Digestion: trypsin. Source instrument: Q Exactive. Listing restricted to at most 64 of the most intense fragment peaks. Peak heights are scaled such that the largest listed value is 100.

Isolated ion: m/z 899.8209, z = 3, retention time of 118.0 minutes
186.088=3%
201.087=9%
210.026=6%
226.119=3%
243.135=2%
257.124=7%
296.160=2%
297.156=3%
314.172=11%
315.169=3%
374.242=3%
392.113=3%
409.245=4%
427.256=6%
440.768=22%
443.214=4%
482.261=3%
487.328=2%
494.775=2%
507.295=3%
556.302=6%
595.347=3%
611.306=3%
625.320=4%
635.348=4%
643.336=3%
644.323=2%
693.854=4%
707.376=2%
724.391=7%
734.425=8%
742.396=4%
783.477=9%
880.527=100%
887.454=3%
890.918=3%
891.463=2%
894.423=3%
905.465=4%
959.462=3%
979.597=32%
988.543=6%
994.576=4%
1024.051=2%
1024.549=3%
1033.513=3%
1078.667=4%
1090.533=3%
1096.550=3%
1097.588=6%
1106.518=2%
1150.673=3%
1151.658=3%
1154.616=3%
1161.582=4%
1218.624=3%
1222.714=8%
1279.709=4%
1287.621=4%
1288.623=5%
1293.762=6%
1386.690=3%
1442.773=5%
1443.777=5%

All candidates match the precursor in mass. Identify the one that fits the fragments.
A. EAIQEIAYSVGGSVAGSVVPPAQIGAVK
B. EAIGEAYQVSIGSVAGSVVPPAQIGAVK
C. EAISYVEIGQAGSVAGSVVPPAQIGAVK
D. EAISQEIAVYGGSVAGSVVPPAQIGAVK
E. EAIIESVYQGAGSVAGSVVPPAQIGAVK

EAIIESVYQGAGSVAGSVVPPAQIGAVK, choice E.

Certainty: 99%
What each peak is: 186.09 -> int. QG, 201.09 -> b2, 243.14 -> int. IE, 257.12 -> int. QGA, 296.16 -> b3-18, 297.16 -> int. PAQ, 314.17 -> b3, 315.17 -> int. AGSV, 374.24 -> y4, 409.25 -> b4-18, 427.26 -> b4, 440.77 -> y9^2, 487.33 -> y5, 507.30 -> int. PPAQI, 556.30 -> b5, 625.32 -> b6-18, 643.34 -> b6, 724.39 -> b7-18, 742.40 -> b7, 783.48 -> y8, 880.53 -> y9, 887.45 -> b8-18, 905.47 -> b8, 979.60 -> y10, 1033.51 -> b9, 1078.67 -> y11, 1090.53 -> b10, 1161.58 -> b11, 1218.62 -> b12, 1222.71 -> y13, 1287.62 -> b13-18, 1288.62 -> b13-17, 1293.76 -> y14, 1386.69 -> b14-18